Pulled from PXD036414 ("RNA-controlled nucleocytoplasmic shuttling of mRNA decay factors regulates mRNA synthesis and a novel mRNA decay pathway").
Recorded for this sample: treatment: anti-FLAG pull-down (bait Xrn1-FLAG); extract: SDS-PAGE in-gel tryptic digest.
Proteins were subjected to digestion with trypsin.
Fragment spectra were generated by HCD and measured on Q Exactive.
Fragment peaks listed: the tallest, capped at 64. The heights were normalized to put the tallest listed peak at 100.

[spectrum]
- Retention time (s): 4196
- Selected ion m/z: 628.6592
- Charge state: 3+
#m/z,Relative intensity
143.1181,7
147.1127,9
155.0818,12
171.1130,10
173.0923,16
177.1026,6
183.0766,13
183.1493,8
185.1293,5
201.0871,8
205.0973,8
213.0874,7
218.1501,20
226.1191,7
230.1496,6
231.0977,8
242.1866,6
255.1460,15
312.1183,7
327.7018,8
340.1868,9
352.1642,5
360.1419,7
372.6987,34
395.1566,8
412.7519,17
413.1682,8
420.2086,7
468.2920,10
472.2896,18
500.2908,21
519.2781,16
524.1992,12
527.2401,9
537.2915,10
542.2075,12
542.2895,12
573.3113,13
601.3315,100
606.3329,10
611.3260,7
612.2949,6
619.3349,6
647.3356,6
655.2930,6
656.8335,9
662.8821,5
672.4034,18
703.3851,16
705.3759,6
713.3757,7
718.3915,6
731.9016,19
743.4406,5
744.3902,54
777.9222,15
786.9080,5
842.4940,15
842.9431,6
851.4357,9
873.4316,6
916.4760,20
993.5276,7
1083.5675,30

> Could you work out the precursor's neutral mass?
(m/z − 1.00728) × 3 = 1882.956 Da.

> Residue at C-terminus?
Lysine (K).

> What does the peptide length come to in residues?
A total of 17 residues.

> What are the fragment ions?
y1 (147.1127); y2 (218.1501); y4 (420.2086); y5 (519.2781); y6 (647.3356); y7 (744.3902); y7++ (372.6987); y8 (873.4316); y10 (1083.5675); y10++ (542.2895); y11++ (606.3329); y12++ (662.8821); y14++ (777.9222); b2 (201.0871); y13-H2O++ (718.3915); b2-H2O (183.0766); b3-H2O (312.1183); b4-H2O (413.1682); b5-H2O (542.2075); b6-H2O (655.2930); b9-H2O (993.5276); a2 (173.0923); internal PIE (340.1868); internal ETE (360.1419)

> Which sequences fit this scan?
EAETEIKPIEPQVSDAK (prob. 0.99)

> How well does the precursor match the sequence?
The calculated m/z comes out at 628.6581, for an error of +1.8 ppm.

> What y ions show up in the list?
y1, y2, y4, y5, y6, y7, y8, y10, y11, y12 and y14.

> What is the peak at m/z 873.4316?
m/z 873.4316, ion y8, the last 8 residues (EPQVSDAK), charge 1+.